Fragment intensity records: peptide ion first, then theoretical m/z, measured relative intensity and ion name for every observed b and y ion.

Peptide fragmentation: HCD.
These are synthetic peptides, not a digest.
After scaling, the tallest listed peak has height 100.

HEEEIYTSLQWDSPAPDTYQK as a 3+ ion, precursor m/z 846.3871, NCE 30
1307.590 23 = y11;
1230.564 17 = b10;
1121.511 45 = y10;
1102.505 12 = b9;
1006.484 45 = y9;
989.421 28 = b8;
919.452 71 = y8;
902.389 20 = b7;
822.399 23 = y7;
801.341 43 = b6;
751.362 100 = y6;
638.278 77 = b5;
539.282 23 = y4;
525.194 35 = b4;
460.230 11 = y8^2+;
438.235 10 = y3;
275.171 7 = y2;
267.109 11 = b2;
147.113 7 = y1

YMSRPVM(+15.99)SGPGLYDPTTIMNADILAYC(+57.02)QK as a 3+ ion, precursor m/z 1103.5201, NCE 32
1738.850 17 = y15;
1570.703 63 = b14;
1507.725 42 = y27^2+;
1455.676 20 = b13;
1326.618 53 = y11;
1292.613 39 = b12;
1195.578 60 = y10;
1179.529 38 = b11;
1081.535 42 = y9;
1025.454 18 = b9;
1010.498 39 = y8;
927.442 28 = y16^2+;
895.471 24 = y7;
881.401 19 = b7;
782.387 59 = y6;
734.365 23 = b6;
728.342 20 = b13^2+;
669.302 94 = y5;
646.810 22 = b12^2+;
598.265 100 = y4;
590.268 34 = b11^2+;
538.244 29 = b4;
435.202 95 = y3;
275.171 17 = y2

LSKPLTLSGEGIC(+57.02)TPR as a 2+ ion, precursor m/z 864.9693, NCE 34
1400.720 100 = y13;
1303.667 15 = y12;
1190.583 43 = y11;
1089.536 33 = y10;
976.452 53 = y9;
889.420 19 = y8;
764.911 12 = y14^2+;
703.356 15 = y6;
700.864 9 = y13^2+;
533.250 11 = y4;
201.123 10 = b2;
175.119 33 = y1

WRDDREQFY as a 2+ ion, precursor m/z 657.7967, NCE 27
972.406 95 = y7;
858.385 30 = b6;
857.379 80 = y6;
742.352 100 = y5;
729.343 7 = b5;
573.242 93 = b4;
567.260 84 = b8^2+;
564.757 21 = y8^2+;
493.726 55 = b7^2+;
458.215 75 = b3;
457.208 6 = y3;
429.696 56 = b6^2+;
365.175 24 = b5^2+;
343.188 30 = b2;
329.150 50 = y2;
182.081 54 = y1

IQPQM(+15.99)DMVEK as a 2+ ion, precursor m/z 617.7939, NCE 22
1121.497 1 = y9;
1088.475 1 = b9;
993.438 100 = y8;
959.432 1 = b8;
896.385 1 = y7;
860.364 1 = b7;
768.327 1 = y6;
729.324 1 = b6;
621.291 1 = y5;
561.252 4 = y9^2+;
506.264 1 = y4;
497.223 100 = y8^2+;
467.261 1 = b4;
448.696 1 = y7^2+;
375.224 1 = y3;
276.155 1 = y2;
242.150 55 = b2;
147.113 1 = y1

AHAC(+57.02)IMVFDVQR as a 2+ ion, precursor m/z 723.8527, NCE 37
1238.602 58 = y10;
1167.565 39 = y9;
1007.534 19 = y8;
894.450 22 = y7;
763.410 6 = y6;
664.341 6 = y5;
440.171 12 = b4;
402.246 42 = y3;
303.178 3 = y2;
280.140 31 = b3;
209.103 100 = b2;
175.119 24 = y1

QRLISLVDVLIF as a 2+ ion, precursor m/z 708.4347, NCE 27
1137.699 100 = b10;
1024.615 82 = b9;
925.547 91 = b8;
810.520 14 = b7;
711.451 7 = b6;
569.353 21 = b10^2+;
512.811 92 = b9^2+;
511.335 7 = b4;
463.277 90 = b8^2+;
405.763 6 = b7^2+;
279.170 40 = y2;
166.086 22 = y1

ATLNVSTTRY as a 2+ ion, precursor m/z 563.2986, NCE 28
1054.553 1 = y9;
953.505 15 = y8;
944.516 1 = b9;
840.421 47 = y7;
726.378 33 = y6;
687.367 1 = b7;
627.310 100 = y5;
586.320 1 = b6;
540.278 18 = y4;
527.780 2 = y9^2+;
499.287 12 = b5;
477.256 7 = y8^2+;
472.762 2 = b9^2+;
439.230 6 = y3;
420.714 1 = y7^2+;
400.219 14 = b4;
363.693 1 = y6^2+;
338.182 3 = y2;
314.158 1 = y5^2+;
286.176 1 = b3;
182.081 2 = y1;
173.092 16 = b2

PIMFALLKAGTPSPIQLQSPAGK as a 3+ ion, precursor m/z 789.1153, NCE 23
1222.679 27 = y12;
1143.659 34 = b11;
1078.101 81 = y21^2+;
1038.594 29 = y10;
1012.581 53 = y20^2+;
939.046 26 = y19^2+;
903.528 25 = y18^2+;
846.986 28 = y17^2+;
828.457 36 = y8;
786.458 30 = b7;
726.396 23 = y15^2+;
712.902 9 = b14^2+;
700.399 28 = y7;
690.878 10 = y14^2+;
673.374 32 = b6;
664.376 23 = b13^2+;
662.367 18 = y13^2+;
611.843 100 = y12^2+;
587.315 21 = y6;
572.333 8 = b11^2+;
560.290 26 = b5;
519.801 79 = y10^2+;
489.253 20 = b4;
471.274 23 = y9^2+;
459.256 20 = y5;
372.224 28 = y4;
342.185 31 = b3;
211.144 98 = b2;
204.134 10 = y2;
147.113 19 = y1

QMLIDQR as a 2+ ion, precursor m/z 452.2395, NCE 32
775.413 7 = y6;
644.373 52 = y5;
531.289 33 = y4;
486.274 1 = b4;
418.204 41 = y3;
373.190 3 = b3;
322.690 1 = y5^2+;
303.178 100 = y2;
266.148 2 = y4^2+;
260.106 6 = b2;
175.119 16 = y1

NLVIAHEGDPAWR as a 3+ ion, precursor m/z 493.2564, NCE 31
1151.559 1 = y10;
1038.475 11 = y9;
967.438 10 = y8;
949.474 1 = b9;
830.379 33 = y7;
701.337 26 = y6;
682.359 3 = y12^2+;
644.315 3 = y5;
625.817 34 = y11^2+;
576.283 29 = y10^2+;
529.288 100 = y4;
519.741 38 = y9^2+;
484.223 54 = y8^2+;
432.235 5 = y3;
361.198 4 = y2;
327.203 7 = b3;
265.148 15 = y4^2+;
228.134 17 = b2;
175.119 6 = y1

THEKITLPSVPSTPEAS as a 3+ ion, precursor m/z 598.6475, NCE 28
1391.753 5 = b13;
1106.620 100 = b10;
1007.552 8 = b9;
920.520 3 = b8;
823.467 60 = b7;
809.428 19 = b15^2+;
710.383 14 = b6;
696.380 34 = b13^2+;
645.856 10 = b12^2+;
609.336 11 = b5;
602.340 10 = b11^2+;
553.814 71 = b10^2+;
504.280 14 = b9^2+;
496.251 6 = b4;
460.764 3 = b8^2+;
412.237 11 = b7^2+;
403.182 66 = y4;
368.156 10 = b3;
306.130 3 = y3;
239.114 24 = b2;
177.087 68 = y2